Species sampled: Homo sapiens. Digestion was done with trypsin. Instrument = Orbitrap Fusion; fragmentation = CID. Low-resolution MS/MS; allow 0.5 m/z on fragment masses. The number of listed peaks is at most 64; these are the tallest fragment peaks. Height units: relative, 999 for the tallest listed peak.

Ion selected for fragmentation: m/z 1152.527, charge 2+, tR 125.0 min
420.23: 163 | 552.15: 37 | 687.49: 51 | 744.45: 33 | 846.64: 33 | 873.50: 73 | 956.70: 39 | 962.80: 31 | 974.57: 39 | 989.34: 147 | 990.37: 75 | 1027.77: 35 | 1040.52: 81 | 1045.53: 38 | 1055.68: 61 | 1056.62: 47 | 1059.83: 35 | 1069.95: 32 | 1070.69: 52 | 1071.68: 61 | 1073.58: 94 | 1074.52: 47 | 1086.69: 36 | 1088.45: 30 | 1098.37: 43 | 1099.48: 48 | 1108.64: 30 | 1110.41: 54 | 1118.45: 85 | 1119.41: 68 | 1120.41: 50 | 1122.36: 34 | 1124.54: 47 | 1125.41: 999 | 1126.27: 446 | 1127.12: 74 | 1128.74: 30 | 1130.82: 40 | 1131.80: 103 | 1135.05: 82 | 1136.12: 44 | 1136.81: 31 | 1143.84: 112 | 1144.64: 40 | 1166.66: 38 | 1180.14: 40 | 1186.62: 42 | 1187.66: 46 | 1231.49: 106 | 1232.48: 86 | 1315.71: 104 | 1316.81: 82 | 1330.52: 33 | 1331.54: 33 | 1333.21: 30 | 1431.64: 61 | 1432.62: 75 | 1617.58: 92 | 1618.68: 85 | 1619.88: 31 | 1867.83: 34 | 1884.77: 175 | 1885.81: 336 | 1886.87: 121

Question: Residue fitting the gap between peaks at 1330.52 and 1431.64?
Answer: Measured gap 101.12 versus residue mass 101.05: a match to threonine (T).

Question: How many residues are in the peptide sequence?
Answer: 17 residues in total.

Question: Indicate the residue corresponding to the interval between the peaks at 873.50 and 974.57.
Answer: Delta = 101.07; match: threonine (T) (residue mass 101.05).

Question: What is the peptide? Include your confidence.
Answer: [+304.2071]-DGPLGETVLEC[+57.0215]YNC[+57.0215]GC[+57.0215]R, high

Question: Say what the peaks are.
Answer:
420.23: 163 [b1] | 552.15: 37 [y4] | 687.49: 51 [b4] | 744.45: 33 [b5] | 846.64: 33 [?] | 873.50: 73 [b6] | 956.70: 39 [?] | 962.80: 31 [?] | 974.57: 39 [b7] | 989.34: 147 [y7] | 990.37: 75 [y7 isotope] | 1027.77: 35 [?] | 1040.52: 81 [?] | 1045.53: 38 [a8] | 1055.68: 61 [b8-H2O] | 1056.62: 47 [b8-H2O isotope] | 1059.83: 35 [?] | 1069.95: 32 [?] | 1070.69: 52 [?] | 1071.68: 61 [?] | 1073.58: 94 [b8] | 1074.52: 47 [b8 isotope] | 1086.69: 36 [?] | 1088.45: 30 [?] | 1098.37: 43 [?] | 1099.48: 48 [?] | 1108.64: 30 [?] | 1110.41: 54 [?] | 1118.45: 85 [y8] | 1119.41: 68 [y8 isotope] | 1120.41: 50 [?] | 1122.36: 34 [?] | 1124.54: 47 [?] | 1125.41: 999 [?] | 1126.27: 446 [?] | 1127.12: 74 [?] | 1128.74: 30 [?] | 1130.82: 40 [?] | 1131.80: 103 [?] | 1135.05: 82 [?] | 1136.12: 44 [?] | 1136.81: 31 [?] | 1143.84: 112 [precursor-H2O++] | 1144.64: 40 [?] | 1166.66: 38 [?] | 1180.14: 40 [?] | 1186.62: 42 [b9] | 1187.66: 46 [?] | 1231.49: 106 [y9] | 1232.48: 86 [y9 isotope] | 1315.71: 104 [b10] | 1316.81: 82 [b10 isotope] | 1330.52: 33 [y10] | 1331.54: 33 [y10 isotope] | 1333.21: 30 [?] | 1431.64: 61 [y11] | 1432.62: 75 [?] | 1617.58: 92 [y13] | 1618.68: 85 [y13 isotope] | 1619.88: 31 [?] | 1867.83: 34 [y16-NH3] | 1884.77: 175 [y16] | 1885.81: 336 [?] | 1886.87: 121 [?]